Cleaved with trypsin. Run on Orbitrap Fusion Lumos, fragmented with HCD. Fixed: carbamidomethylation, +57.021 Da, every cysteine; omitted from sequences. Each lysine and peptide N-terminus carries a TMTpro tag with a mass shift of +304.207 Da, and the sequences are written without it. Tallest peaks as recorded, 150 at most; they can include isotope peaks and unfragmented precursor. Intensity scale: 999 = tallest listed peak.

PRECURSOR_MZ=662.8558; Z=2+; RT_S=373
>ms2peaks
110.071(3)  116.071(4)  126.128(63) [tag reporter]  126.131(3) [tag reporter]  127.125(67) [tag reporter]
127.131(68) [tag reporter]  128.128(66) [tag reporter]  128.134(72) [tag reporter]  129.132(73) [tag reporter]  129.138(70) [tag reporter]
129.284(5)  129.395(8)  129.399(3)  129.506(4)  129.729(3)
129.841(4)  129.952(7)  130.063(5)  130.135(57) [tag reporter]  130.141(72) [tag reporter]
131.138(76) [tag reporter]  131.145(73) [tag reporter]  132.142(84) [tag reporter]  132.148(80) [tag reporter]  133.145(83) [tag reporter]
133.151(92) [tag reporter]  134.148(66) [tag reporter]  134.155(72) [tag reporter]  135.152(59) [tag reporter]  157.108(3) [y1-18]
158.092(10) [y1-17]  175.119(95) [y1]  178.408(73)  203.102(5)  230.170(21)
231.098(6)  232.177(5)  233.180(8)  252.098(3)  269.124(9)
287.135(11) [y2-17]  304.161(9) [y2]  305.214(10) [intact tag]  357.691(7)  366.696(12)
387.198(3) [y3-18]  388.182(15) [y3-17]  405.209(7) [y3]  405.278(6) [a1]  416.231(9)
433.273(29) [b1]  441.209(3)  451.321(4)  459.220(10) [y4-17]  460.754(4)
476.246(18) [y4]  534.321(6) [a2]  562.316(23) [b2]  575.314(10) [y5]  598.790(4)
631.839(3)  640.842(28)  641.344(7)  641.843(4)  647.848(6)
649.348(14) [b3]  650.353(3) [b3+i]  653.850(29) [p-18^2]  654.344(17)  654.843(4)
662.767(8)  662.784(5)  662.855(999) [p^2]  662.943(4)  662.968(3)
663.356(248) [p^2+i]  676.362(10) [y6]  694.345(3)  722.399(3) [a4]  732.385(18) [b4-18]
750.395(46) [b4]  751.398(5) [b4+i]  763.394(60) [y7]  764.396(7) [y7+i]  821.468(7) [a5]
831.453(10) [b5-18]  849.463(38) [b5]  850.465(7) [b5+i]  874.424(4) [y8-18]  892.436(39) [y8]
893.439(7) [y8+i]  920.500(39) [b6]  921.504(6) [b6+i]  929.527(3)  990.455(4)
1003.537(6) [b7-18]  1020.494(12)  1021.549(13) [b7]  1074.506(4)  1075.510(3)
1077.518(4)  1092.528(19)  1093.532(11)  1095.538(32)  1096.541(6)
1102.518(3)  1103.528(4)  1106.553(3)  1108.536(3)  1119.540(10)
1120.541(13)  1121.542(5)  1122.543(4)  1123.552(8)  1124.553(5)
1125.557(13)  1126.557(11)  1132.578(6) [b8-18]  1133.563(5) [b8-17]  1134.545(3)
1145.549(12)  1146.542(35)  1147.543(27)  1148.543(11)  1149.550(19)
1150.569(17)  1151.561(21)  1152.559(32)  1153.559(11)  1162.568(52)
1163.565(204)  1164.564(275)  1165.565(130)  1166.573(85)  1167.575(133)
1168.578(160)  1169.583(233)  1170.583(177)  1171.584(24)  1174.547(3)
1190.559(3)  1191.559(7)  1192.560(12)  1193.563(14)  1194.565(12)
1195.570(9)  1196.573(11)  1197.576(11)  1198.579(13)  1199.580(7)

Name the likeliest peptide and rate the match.
QESTVATER, firm